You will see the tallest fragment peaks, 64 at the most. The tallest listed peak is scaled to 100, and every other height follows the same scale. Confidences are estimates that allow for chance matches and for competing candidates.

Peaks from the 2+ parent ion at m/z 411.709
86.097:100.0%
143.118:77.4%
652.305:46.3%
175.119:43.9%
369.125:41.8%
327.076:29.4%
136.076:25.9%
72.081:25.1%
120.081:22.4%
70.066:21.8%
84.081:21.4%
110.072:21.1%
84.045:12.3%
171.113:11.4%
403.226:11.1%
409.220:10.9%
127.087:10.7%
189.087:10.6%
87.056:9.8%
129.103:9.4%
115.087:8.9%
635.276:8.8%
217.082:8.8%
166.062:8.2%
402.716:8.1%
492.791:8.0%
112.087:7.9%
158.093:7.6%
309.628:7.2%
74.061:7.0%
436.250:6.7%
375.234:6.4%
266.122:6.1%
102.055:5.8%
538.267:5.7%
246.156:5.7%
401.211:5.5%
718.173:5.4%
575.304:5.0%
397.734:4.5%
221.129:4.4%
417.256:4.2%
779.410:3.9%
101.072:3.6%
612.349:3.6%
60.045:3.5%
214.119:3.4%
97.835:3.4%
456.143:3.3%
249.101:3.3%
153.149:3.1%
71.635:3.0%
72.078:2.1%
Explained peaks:
175.119 → y1+ +R
246.156 → y2+ +A
409.220 → y3+ +Y
538.267 → y4+ +E
652.305 → y5+ +N
171.113 → b2+ +GL
158.093 → y1-NH3+
635.276 → y5-NH3+
143.118 → a2+
84.045 → Imm-E-H2O
86.097 → Imm-L/I
87.056 → Imm-N
102.055 → Imm-E
112.087 → Imm-R-NH3
136.076 → Imm-Y
Best candidate: GLNEYAR
Certainty: more likely than not, 75%
Also possible: VAGDAYAR, less likely, 25%
More than one sequence is compatible with the scan.

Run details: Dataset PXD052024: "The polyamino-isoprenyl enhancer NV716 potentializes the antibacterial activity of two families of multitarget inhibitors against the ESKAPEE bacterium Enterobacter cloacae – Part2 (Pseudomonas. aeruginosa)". Organism of origin: Pseudomonas aeruginosa BWHPSA046. The sample: strain: PAO1; material: total cell lysate; extract: streptavidin enrichment of desthiobiotin-clicked proteins. Protease used: trypsin. For these measurements the instrument was Q Exactive Plus. Fragments with a clear isotope pattern were recalculated as singly charged ions.